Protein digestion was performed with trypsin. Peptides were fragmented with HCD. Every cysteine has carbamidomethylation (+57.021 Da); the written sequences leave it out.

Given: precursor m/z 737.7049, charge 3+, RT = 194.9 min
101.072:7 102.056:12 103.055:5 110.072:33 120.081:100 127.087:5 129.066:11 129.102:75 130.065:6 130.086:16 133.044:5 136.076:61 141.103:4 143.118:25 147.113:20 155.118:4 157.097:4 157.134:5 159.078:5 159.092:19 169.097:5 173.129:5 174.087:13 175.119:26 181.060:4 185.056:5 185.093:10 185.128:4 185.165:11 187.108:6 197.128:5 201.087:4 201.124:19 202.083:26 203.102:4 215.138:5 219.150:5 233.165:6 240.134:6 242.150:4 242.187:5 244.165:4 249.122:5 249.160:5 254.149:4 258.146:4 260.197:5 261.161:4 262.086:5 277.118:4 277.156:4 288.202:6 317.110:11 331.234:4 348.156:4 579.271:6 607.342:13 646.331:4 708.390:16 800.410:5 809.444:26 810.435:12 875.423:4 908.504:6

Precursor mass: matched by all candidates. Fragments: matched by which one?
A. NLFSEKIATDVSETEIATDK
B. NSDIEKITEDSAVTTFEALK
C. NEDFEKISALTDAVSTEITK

Option B.

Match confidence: 99%
Peak labels: 102.056 [E immonium], 120.081 [F immonium], 129.102 [y1-H2O+], 130.086 [y1-NH3+], 147.113 [y1+], 174.087 [a2+], 185.056 [b2-NH3+], 202.083 [b2+], 240.134 [int. SAV-H2O], 242.187 [y2-H2O+], 258.146 [int. SAV], 260.197 [y2+], 317.110 [b3+], 331.234 [y3+], 348.156 [int. FEA], 607.342 [y5+], 708.390 [y6+], 800.410 [b7+], 809.444 [y7+], 908.504 [y8+]